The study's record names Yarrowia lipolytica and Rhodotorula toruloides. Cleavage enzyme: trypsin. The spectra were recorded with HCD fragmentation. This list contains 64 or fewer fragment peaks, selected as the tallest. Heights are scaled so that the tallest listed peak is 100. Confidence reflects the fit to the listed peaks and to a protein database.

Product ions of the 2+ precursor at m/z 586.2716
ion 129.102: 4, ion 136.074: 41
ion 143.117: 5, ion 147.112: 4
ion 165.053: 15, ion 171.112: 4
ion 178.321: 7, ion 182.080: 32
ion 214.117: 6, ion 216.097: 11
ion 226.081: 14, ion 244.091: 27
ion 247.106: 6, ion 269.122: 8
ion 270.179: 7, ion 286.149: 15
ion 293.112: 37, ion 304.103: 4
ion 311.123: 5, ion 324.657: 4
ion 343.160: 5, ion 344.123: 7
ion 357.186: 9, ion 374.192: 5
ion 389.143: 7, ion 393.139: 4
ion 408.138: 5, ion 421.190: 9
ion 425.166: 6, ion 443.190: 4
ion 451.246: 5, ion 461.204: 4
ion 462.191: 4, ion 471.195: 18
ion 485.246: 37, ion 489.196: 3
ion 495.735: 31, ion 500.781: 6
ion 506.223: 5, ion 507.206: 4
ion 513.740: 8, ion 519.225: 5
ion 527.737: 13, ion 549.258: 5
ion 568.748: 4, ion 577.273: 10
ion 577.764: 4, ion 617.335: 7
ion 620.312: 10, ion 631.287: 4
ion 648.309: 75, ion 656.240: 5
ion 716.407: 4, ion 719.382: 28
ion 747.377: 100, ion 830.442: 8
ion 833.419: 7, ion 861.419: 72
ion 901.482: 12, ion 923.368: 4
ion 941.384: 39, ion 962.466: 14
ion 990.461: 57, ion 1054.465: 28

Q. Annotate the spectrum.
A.
136.074: Y immonium
182.080: y1
214.117: VN internal
216.097: NE-CO internal
226.081: NE-H2O internal
244.091: NE internal
293.112: y2-H2O
311.123: y2
324.657: b5^2
343.160: VNE internal
357.186: b3
374.192: b6^2
408.138: y3-NH3
425.166: y3
485.246: b4
495.735: b8^2
506.223: y4-H2O
507.206: y4-NH3
577.764: p-NH3^2
620.312: a5
631.287: b5-NH3
648.309: b5
719.382: a6
747.377: b6
833.419: a7
861.419: b7
962.466: a8
990.461: b8

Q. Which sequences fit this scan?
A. RAEQYVNEY [0.98]

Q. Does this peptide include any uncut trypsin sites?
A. 1 left uncut: after R1.

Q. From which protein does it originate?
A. RHTO0S09e06502g1_1 (RHTO0S_09e06502g, A0A061BCB1, Rhodotorula toruloides), residues 47 to 55 (shared; other genes: 2).

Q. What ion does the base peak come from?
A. m/z 747.377 is identified as b6, representing the first 6 residues (RAEQYV), charge 1+.

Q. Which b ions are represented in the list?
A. b3, b4, b5, b6, b7 and b8.